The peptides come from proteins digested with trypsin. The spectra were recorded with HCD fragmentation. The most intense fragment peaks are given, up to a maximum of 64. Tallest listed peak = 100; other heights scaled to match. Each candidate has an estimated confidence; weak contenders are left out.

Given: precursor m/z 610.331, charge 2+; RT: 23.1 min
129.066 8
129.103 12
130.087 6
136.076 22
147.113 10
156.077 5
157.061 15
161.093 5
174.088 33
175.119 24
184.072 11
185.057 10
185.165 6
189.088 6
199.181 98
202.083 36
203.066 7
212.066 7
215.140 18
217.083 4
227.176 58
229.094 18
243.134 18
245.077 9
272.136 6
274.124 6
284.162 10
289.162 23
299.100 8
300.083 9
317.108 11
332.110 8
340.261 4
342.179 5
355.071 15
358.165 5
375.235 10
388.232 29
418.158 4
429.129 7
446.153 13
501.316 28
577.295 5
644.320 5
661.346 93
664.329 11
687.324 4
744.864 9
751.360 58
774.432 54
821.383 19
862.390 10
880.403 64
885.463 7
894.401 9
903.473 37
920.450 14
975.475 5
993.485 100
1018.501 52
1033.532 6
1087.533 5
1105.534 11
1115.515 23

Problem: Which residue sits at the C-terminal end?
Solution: The residue is arginine (R).

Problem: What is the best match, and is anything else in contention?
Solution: LIIESSSDTVR (99%)

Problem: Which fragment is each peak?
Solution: y1 175.119, y3 375.235, y5 577.295, y6 664.329, y7 751.360, y8 880.403, y9 993.485, b2 227.176, b3 340.261, y8-H2O 862.390, y9-H2O 975.475, a2 199.181
Another precursor seems to contribute: NSDELC[+57.0215]IVNR, charge 2, m/z 610.29; its peaks: b2 202.083, y2 289.162, b3 317.108, y3 388.232, b4 446.153, y4 501.316, y5 661.346, y6 774.432, y7 903.473, y8 1018.501, y9 1105.534